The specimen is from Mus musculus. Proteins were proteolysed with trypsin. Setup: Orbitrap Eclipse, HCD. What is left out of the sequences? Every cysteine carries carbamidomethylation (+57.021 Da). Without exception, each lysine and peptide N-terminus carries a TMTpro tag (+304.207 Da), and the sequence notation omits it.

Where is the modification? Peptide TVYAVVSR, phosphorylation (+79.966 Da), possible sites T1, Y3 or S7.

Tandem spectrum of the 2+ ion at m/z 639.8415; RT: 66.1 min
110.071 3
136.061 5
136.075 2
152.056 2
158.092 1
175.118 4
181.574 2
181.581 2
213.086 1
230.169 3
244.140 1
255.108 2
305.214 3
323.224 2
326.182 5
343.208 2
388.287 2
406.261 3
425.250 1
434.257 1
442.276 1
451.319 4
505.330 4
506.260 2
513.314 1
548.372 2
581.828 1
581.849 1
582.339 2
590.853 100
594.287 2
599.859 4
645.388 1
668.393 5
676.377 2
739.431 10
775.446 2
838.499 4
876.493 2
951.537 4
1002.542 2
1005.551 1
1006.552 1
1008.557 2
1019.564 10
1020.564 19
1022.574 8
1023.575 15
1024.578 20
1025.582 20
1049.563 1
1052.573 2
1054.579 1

The position is S7, as in TVYAVVS(ph)R. The assignment to S7 agrees with b3 at 668.393, b4 at 739.431 and b5 at 838.499, while the assignment to Y3 does not. b3 at 668.393, b4 at 739.431 and b5 at 838.499 can be matched with the modification on S7, but not with it on T1.

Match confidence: 99%
Ion assignments:
- 590.853: precursor-H3PO4(2+)
- 739.431: b4
- 668.393: b3
- 838.499: b5
- 175.118: y1
- 505.330: b2
- 406.261: b1
- 305.214: cleaved tag
- 775.446: y7-H3PO4
- 676.377: y6-H3PO4
- 136.075: imm(Y)
- 343.208: y3-H3PO4
- 244.140: y2-H3PO4
- 513.314: y5-H3PO4
- 442.276: y4-H3PO4
- 158.092: y1-NH3